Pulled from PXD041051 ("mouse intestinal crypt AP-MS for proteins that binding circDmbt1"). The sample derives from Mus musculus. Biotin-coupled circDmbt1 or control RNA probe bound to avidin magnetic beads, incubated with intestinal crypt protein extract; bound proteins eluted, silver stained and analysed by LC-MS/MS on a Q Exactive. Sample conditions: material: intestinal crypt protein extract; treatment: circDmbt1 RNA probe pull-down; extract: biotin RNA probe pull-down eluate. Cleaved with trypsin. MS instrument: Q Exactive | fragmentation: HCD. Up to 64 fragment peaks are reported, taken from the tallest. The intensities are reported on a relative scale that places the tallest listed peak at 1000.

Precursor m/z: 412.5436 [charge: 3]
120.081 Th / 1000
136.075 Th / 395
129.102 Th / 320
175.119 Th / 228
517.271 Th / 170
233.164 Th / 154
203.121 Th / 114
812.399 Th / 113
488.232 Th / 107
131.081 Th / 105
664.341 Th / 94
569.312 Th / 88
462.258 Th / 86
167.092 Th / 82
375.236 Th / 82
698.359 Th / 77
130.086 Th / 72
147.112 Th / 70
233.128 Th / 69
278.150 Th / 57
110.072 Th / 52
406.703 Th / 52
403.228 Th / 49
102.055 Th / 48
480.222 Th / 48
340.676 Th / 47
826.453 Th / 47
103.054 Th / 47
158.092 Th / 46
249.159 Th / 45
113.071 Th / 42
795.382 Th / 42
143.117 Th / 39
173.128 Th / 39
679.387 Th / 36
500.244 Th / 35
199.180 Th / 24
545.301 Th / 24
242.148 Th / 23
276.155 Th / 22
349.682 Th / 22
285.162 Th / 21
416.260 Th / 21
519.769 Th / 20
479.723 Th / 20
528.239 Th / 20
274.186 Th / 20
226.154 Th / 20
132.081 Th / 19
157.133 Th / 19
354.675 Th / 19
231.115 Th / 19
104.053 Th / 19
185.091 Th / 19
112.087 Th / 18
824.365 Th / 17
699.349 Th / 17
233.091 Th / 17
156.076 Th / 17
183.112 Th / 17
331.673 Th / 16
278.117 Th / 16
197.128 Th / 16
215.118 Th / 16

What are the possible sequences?
FLYNEH(cam)TVR
Confidence in the match: 0.90
Competing matches: none

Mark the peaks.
{"120.08": "immonium F", "136.08": "immonium Y", "175.12": "y1", "233.16": "a2", "812.40": "y6", "488.23": "y7²⁺", "569.31": "y4", "375.24": "y3", "698.36": "y5", "110.07": "immonium H", "406.70": "y6²⁺", "102.06": "immonium E", "340.68": "y5-H2O²⁺", "158.09": "y1-NH3", "795.38": "y6-NH3", "276.16": "y4-H2O²⁺", "349.68": "y5²⁺", "285.16": "y4²⁺", "479.72": "y7-NH3²⁺", "274.19": "y2", "112.09": "immonium R-NH3"}

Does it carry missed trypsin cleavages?
None present.

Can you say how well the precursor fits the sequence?
Taking 412.5438 as the calculated m/z, the error equals -0.4 ppm.